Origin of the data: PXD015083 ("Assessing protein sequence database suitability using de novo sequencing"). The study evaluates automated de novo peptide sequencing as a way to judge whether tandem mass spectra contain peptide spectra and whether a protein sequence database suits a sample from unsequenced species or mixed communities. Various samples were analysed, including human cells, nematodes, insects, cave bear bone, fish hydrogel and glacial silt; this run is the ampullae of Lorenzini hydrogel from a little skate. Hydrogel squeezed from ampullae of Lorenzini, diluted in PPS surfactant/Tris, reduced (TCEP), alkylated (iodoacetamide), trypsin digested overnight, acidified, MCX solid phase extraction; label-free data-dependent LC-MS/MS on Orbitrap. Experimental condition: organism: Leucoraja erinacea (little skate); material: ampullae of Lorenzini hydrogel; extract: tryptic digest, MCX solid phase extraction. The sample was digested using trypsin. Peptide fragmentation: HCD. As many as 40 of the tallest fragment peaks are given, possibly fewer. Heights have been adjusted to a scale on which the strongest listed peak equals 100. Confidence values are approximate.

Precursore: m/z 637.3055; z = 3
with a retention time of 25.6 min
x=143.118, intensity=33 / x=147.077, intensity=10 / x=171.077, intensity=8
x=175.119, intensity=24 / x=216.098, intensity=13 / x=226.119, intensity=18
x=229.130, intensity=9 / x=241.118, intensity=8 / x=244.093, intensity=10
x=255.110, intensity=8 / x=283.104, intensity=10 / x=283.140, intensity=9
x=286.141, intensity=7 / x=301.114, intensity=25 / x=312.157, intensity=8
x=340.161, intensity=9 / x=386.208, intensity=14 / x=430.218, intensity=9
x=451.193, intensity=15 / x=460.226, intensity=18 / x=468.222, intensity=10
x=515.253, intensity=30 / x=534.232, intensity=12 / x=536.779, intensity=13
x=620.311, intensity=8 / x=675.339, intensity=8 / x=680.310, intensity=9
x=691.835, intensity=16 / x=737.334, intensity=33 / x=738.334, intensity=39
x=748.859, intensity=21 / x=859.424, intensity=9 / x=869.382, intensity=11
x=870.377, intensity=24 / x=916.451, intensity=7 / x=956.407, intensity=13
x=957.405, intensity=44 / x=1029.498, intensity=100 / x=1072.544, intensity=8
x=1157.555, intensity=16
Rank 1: GDAGIGGPQGAP[Oxidation]GPSGEEGKR 90%
Molecular formula: C77H124N26O31; Calculated mass: 1908.8926 Da; Share of listed intensity explained: 49%; Bonds covered: 10 of 20; Measured neutral mass: 1908.895 Da; Order not fixed by the main ion series: G1-A3, P8-Q9, G10-A11, P14-S15, G16-K20
Fragment ions:
x=143.118, intensity=33, label=n/a / x=147.077, intensity=10, label=n/a / x=171.077, intensity=8, label=int P[Oxidation]G
x=175.119, intensity=24, label=y1+ / x=216.098, intensity=13, label=a3+ / x=226.119, intensity=18, label=int PQ
x=229.130, intensity=9, label=n/a / x=241.118, intensity=8, label=n/a / x=244.093, intensity=10, label=b3+
x=255.110, intensity=8, label=n/a / x=283.104, intensity=10, label=b4-H2O+ / x=283.140, intensity=9, label=int GPQ
x=286.141, intensity=7, label=n/a / x=301.114, intensity=25, label=b4+ / x=312.157, intensity=8, label=n/a
x=340.161, intensity=9, label=int GGPQ / x=386.208, intensity=14, label=n/a / x=430.218, intensity=9, label=y8++
x=451.193, intensity=15, label=n/a / x=460.226, intensity=18, label=n/a / x=468.222, intensity=10, label=n/a
x=515.253, intensity=30, label=y10++ / x=534.232, intensity=12, label=n/a / x=536.779, intensity=13, label=n/a
x=620.311, intensity=8, label=n/a / x=675.339, intensity=8, label=y6+ / x=680.310, intensity=9, label=n/a
x=691.835, intensity=16, label=y14++ / x=737.334, intensity=33, label=n/a / x=738.334, intensity=39, label=n/a
x=748.859, intensity=21, label=y16++ / x=859.424, intensity=9, label=y8+ / x=869.382, intensity=11, label=n/a
x=870.377, intensity=24, label=n/a / x=916.451, intensity=7, label=y9+ / x=956.407, intensity=13, label=n/a
x=957.405, intensity=44, label=n/a / x=1029.498, intensity=100, label=y10+ / x=1072.544, intensity=8, label=n/a
x=1157.555, intensity=16, label=y12+